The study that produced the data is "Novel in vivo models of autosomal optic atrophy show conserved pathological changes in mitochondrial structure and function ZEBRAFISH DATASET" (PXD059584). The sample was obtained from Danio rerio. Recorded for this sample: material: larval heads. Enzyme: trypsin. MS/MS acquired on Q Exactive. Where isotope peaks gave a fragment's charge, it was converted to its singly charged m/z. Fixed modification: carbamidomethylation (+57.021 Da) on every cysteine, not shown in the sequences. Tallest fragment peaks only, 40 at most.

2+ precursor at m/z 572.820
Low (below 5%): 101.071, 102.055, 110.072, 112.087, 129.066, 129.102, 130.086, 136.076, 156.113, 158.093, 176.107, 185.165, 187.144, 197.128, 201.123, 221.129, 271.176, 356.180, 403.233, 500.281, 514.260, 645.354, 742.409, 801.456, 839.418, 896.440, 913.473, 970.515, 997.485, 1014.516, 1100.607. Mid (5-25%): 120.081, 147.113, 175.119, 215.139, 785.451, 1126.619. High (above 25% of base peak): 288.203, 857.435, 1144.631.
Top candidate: LTERLEDLR
Probability: 0.99
Close rivals: -
PTMs: none; Formula: C48H85N15O17; Calculated mass: 1143.6248 Da; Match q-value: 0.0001; Taxon: Danio rerio; Residues the ladder does not order: L1-T2, L5-E6
Explained peaks: 288.203 y2+, 1144.631 parent+, 857.435 b7+, 175.119 y1+, 215.139 b2+, 801.456 y6+, 742.409 b6+, 645.354 y5+, 187.144 a2+, 158.093 y1-NH3+, 102.055 E immonium, 271.176 y2-NH3+, 839.418 b7-H2O+, 970.515 b8+, 913.473 y7-NH3+, 1014.516 y8-NH3+, 514.260 y4-H2O+, 197.128 b2-H2O+, 403.233 y3+, 112.087 R-NH3 immonium, 500.281 b4+